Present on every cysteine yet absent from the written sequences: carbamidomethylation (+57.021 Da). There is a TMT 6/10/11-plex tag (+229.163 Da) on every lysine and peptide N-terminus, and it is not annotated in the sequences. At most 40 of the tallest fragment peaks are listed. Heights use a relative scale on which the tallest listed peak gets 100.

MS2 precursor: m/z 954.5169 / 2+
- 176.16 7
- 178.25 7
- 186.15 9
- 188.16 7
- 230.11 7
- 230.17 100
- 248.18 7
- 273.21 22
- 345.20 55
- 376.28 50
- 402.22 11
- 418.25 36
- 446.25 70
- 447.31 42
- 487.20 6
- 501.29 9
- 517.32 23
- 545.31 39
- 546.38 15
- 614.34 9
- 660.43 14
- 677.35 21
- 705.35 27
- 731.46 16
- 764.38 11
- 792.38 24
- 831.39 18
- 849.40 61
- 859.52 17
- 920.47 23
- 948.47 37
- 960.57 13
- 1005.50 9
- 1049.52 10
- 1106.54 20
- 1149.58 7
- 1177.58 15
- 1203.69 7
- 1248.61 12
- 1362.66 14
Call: DTVCSGVTGAANVAK, 99%
Elemental formula: C74[13C]8H140N20[15N]2O27S
Calculated mass: 1907.0188 Da
Precursor mass error: +0.2 ppm
Matched intensity: 89%
Bond coverage: 14 of 14
Source protein: Perilipin-4 (PLIN4, Q96Q06)
Observed mass: 1907.019 Da
Annotated peaks: 230.11 internal TGA | 230.17 tag ion | 345.20 b1 | 376.28 y1 | 418.25 a2 | 446.25 b2 | 447.31 y2 | 517.32 a3 | 545.31 b3 | 546.38 y3 | 660.43 y4 | 677.35 a4 | 705.35 b4 | 731.46 y5 | 764.38 a5 | 792.38 b5 | 831.39 b6-H2O | 849.40 b6 | 859.52 y7 | 920.47 a7 | 948.47 b7 | 960.57 y8 | 1049.52 b8 | 1106.54 b9 | 1149.58 a10 | 1177.58 b10 | 1203.69 y11 | 1248.61 b11 | 1362.66 b12

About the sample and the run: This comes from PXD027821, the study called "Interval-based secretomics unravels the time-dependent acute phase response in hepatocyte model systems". Species: Homo sapiens. Experimental condition: material: secretome (cell culture supernatant). enzyme=trypsin. Data were collected on Q Exactive.